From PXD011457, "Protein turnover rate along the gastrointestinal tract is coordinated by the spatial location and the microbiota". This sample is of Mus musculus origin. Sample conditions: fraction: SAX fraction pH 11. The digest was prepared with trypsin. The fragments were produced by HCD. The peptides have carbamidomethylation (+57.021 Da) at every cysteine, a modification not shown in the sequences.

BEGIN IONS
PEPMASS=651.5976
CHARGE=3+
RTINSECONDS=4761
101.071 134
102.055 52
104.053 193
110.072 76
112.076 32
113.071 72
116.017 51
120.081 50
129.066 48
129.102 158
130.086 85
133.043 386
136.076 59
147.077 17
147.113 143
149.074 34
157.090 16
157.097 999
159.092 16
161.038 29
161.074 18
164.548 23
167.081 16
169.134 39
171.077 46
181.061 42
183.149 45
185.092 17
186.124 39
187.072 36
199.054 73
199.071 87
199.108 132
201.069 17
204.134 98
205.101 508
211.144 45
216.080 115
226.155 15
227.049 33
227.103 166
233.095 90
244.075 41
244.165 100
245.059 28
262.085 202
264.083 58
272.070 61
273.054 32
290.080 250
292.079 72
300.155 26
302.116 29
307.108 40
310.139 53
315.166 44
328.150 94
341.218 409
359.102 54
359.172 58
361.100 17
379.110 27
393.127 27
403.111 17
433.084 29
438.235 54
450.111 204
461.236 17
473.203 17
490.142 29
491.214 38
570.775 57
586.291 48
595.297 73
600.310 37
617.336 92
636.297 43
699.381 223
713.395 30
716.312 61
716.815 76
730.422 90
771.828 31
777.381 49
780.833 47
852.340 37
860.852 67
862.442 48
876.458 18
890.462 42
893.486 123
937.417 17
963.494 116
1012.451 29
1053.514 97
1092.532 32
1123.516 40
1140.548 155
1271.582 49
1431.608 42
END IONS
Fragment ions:
147.113 y1 +K
204.134 y2 +G
461.236 y4 +EQ
617.336 y5 +R
730.422 y6 +L
893.486 y7 +Y
1053.514 y8 +C
1140.548 y9 +S
570.775 y9(2+)
1271.582 y10 +M
636.297 y10(2+)
1431.608 y11 +C
716.312 y11(2+)
780.833 y12(2+) +E
860.852 y13(2+) +C
233.095 b2 +TM
393.127 b3 +C
129.102 y1-H2O
130.086 y1-NH3
186.124 y2-H2O
315.166 y3-NH3
600.310 y5-NH3
713.395 y6-NH3
876.458 y7-NH3
1123.516 y9-NH3
771.828 y12-H2O(2+)
852.340 y13-NH3(2+)
205.101 a2
361.100 int CMS-H2O
379.110 int CMS
450.111 int CEC
101.071 imm(Q)
102.055 imm(E)
104.053 imm(M)
133.043 imm(C(cam))
136.076 imm(Y)
716.815 y11(2+)+i
Top hit: TMCECMSCYLREQGK (secure)
Modifications: only the fixed ones; Formula: C76H125N23O27S5; Matched intensity: 42%; Precursor neutral mass: 1951.771 Da
Likely interfering peptide: IPETYPFNPPK, charge 2, m/z 651.84; its peaks: b2 211.144, y2 244.165, y3 341.218, y6 699.381, y7 862.442, y8 963.494, y9 1092.532